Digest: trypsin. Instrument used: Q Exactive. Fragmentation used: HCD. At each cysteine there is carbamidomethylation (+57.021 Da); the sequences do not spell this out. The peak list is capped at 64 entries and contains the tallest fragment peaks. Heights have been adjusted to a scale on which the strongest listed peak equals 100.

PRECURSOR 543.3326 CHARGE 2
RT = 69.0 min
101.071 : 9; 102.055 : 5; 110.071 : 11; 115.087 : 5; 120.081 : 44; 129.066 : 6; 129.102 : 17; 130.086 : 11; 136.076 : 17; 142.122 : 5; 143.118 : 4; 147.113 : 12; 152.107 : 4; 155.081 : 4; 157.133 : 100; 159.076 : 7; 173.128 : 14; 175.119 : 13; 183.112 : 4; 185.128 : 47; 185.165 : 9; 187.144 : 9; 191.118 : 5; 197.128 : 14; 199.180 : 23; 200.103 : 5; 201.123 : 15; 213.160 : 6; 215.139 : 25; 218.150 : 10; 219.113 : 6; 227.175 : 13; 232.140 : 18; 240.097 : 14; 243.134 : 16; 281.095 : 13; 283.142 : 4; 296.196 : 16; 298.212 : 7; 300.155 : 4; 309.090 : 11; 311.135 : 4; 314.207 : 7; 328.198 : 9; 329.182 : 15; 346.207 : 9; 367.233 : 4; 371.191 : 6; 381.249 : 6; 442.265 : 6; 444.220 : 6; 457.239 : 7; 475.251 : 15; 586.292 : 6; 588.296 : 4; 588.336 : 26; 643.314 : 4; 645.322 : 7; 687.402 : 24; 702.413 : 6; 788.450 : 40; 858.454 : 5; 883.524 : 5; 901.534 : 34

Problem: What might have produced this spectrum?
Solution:
1) AILTVLEQAK	99%

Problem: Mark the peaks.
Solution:
y1 147.113
y2 218.150
y3 346.207
y4 475.251
y5 588.336
y6 687.402
y7 788.450
y8 901.534
b2 185.128
b3 298.212
y1-H2O 129.102
y1-NH3 130.086
y2-NH3 201.123
y3-H2O 328.198
y3-NH3 329.182
y4-H2O 457.239
y8-H2O 883.524
y8-H2O^2+ 442.265
b4-H2O 381.249
a2 157.133
int. VL-CO 185.165
int. LT-CO 187.144
int. LT-H2O 197.128
int. IL-CO 199.180
int. QA 200.103
int. VL 213.160
int. LT 215.139
int. IL 227.175
int. LE 243.134
int. LTV-H2O 296.196
int. LTV 314.207
int. LEQ 371.191
Q immonium 101.071
E immonium 102.055

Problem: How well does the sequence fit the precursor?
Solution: Expected m/z 543.3319; deviation +1.3 ppm.

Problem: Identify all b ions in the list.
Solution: b2 and b3.